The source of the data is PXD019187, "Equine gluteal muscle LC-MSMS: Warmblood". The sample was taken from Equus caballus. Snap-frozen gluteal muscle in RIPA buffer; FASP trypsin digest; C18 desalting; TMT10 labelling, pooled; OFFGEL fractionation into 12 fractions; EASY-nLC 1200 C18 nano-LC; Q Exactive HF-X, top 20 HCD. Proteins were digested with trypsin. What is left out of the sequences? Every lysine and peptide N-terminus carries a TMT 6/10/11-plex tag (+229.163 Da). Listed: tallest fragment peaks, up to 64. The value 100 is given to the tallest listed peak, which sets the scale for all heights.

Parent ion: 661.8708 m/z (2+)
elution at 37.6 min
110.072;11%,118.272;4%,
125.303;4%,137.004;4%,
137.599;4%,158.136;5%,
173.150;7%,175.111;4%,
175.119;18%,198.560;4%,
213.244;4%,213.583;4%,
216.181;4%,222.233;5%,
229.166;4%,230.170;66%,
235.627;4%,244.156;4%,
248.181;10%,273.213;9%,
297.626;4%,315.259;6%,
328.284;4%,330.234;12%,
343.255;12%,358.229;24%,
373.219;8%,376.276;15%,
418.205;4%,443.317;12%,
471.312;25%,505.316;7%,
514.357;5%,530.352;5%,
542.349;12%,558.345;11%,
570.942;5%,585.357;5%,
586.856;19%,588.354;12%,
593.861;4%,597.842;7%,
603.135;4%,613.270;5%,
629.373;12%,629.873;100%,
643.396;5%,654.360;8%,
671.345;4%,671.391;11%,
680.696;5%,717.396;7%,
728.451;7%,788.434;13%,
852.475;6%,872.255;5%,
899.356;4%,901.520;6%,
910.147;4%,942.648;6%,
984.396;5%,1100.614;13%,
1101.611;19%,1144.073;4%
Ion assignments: 629.87 precursor-CH4SO^2+, 230.17 tag ion, 471.31 b2, 358.23 b1, 376.28 y1, 788.43 y5-CH4SO, 330.23 a1, 443.32 a2, 542.35 b3, 588.35 y3-CH4SO, 671.39 b4, 654.36 b4-NH3, 717.40 y4-CH4SO, 505.32 y2, 901.52 y6-CH4SO, 643.40 a4, 514.36 a3, 418.21 y5-NH3^2+
Plausible peptides:
- QLAEM[Oxidation]EK	99%
Mods: oxidation on M5
Matched intensity: 53%
Bond coverage: 6 of 6
Source protein: Nebulin (NEB, F6U1P4)
Residues: 7263-7269
Observed mass: 1321.727 Da